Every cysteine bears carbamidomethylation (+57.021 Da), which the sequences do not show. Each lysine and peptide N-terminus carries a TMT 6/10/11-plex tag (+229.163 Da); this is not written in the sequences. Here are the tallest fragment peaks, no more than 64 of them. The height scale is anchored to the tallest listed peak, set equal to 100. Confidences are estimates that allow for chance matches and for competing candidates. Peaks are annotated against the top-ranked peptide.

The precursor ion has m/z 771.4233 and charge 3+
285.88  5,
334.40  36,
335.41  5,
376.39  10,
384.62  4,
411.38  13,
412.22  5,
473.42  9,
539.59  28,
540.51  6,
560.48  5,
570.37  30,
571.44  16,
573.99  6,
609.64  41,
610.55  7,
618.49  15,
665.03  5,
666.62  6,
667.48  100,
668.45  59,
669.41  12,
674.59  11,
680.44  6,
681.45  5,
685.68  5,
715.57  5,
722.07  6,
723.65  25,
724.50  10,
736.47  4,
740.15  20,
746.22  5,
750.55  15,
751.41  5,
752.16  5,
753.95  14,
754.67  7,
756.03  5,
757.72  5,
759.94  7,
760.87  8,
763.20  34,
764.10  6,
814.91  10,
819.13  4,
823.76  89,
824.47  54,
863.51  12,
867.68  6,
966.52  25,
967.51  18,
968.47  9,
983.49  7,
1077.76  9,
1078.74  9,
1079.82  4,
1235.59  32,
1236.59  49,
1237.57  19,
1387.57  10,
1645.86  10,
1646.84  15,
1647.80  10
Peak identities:
y1 +K 376.39
y2 +P 473.42
y3 +P 570.37
y3^2+ 285.88
y4 +P 667.48
y4^2+ 334.40
y6 +VT 867.68
y8 +PL 1077.76
y8^2+ 539.59
b7 966.52
b10 +PTA 1235.59
b10^2+ 618.49
b12^2+ +PL 723.65
b14 +VT 1645.86
b14^2+ 823.76
y5-18 750.55
y11-18^2+ 665.03
b9-18^2+ 573.99
b10-18^2+ 609.64
b7 iso1 967.51
Peptide candidates:
1) NTSSSMEPTAPLVTPPPK - 90%
PTMs: only the fixed ones
Monoisotopic mass: 2311.2499 Da
Explained intensity: 49%
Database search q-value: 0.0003
Protein: Tudor and KH domain-containing protein (TDRKH, Q9Y2W6)
Position in protein: 239-256
Taxon: Homo sapiens
Measured neutral mass: 2311.248 Da
Order taken from the database: N1-E7, P8-A10, P11-L12, V13-T14

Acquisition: Sample organism: Homo sapiens. The protease here was trypsin. How were the spectra acquired? On Orbitrap Fusion Lumos, using CID. MS2 resolution: low (0.5 m/z tolerance).